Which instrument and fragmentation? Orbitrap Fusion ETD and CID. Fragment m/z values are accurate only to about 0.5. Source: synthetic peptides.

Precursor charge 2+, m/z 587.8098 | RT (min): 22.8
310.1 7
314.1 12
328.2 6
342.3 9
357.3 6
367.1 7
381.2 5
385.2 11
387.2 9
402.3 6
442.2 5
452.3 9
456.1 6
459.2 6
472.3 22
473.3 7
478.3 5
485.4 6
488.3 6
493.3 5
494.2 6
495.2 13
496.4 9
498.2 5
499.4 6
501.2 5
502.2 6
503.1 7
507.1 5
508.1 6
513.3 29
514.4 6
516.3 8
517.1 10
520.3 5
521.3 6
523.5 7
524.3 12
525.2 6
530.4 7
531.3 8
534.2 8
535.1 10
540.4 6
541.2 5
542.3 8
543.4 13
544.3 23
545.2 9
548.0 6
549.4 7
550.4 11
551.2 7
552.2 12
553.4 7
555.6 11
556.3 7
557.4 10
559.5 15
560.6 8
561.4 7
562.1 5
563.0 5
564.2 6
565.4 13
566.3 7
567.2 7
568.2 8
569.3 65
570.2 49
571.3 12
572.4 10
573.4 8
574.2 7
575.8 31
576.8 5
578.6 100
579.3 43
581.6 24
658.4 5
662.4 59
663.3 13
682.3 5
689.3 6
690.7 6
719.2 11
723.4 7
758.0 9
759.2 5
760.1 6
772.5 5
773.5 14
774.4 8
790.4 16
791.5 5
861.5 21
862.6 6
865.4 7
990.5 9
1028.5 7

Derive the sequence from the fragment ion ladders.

The neutral mass calculated from the precursor m/z 587.8098 and charge 2+ is 1173.605 Da.

The y ladder begins at 19.018 (water plus a proton) and is read from the C-terminus:
y2 310.1: +291.1 = a gap consistent with C(+57.02) + M, or K/Q + Y
y3 381.2: +71.1 = A
y4 452.3: +71.1 = A
y5 565.4: +113.1 = L/I
y6 662.4: +97.0 = P
y7 790.4: +128.0 = K/Q
y8 861.5: +71.1 = A
y9 990.5: +129.0 = E
MH+ exceeds the last y ion by 184.1, corresponding to a gap consistent with A + L/I, or P + S

Starting from a proton (1.007), the b series reads from the N-terminus:
b? 314.1: +313.1 = a gap, left open
b? 385.2: +71.1 = A
b? 513.3: +128.1 = K/Q
b? 723.4: +210.1 = a gap consistent with L/I + P
b? 865.4: +142.0 = a mass that would fit A + A
b? 1028.5: +163.1 = Y
From the last b ion to the whole peptide (MH+ - H2O): 128.1 = K/Q

Putting the steps together: <gap 184.1>EA(K/Q)PLAAY(K/Q). This is not a full sequence. Mass does not tell L from I, so L stands for either.

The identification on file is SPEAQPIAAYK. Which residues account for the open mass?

The gap of 184.1 is SP, calculated 184.085.
The whole peptide comes to 1173.603 Da, against 1173.605 measured.

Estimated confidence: 99%
Matched peaks: 578.6 p-H2O(2+); 662.4 y6; 513.3 b5; 544.3 y10(2+); 861.5 y8; 790.4 y7; 773.5 y7-NH3; 663.3 y6 isotope; 565.4 y5; 495.2 b5-H2O; 314.1 b3; 385.2 b4; 452.3 y4; 990.5 y9; 774.4 y7-NH3 isotope; 310.1 y2; 865.4 b9; 1028.5 b10; 367.1 b4-H2O; 723.4 b7; 514.4 b5 isotope; 862.6 y8 isotope; 791.5 y7 isotope; 381.2 y3